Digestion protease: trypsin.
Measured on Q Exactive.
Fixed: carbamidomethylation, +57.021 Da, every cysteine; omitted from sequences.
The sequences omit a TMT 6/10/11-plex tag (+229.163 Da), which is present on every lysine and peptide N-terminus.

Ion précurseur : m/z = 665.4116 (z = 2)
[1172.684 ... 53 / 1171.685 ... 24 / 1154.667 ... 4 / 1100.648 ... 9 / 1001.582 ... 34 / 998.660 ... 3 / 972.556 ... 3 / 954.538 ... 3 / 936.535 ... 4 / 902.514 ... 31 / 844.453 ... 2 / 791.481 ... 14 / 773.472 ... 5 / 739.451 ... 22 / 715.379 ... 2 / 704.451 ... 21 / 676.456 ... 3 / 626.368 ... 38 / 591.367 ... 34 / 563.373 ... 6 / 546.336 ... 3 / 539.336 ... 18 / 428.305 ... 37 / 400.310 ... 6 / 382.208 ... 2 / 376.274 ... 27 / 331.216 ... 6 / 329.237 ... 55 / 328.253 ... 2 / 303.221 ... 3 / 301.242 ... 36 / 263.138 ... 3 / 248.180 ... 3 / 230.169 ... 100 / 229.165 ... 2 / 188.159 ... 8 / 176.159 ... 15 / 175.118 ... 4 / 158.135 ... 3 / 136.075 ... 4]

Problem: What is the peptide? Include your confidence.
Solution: VVYLSYK (confidence 99%)

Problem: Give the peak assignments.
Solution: 230.169 -> cleaved tag, 329.237 -> b1, 626.368 -> y3, 428.305 -> b2, 301.242 -> a1, 1001.582 -> y6, 591.367 -> b3, 902.514 -> y5, 376.274 -> y1, 739.451 -> y4, 704.451 -> b4, 539.336 -> y2, 791.481 -> b5, 400.310 -> a2, 563.373 -> a3, 773.472 -> b5-H2O, 936.535 -> b6-H2O, 136.075 -> imm Y, 676.456 -> a4, 263.138 -> int(VY), 954.538 -> b6

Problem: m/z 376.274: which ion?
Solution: The ion at m/z 376.274 is y1, corresponding to the last residue (K), charge 1+.

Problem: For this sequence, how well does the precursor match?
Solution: The theoretical m/z is 665.4128, which gives an error of -1.7 ppm.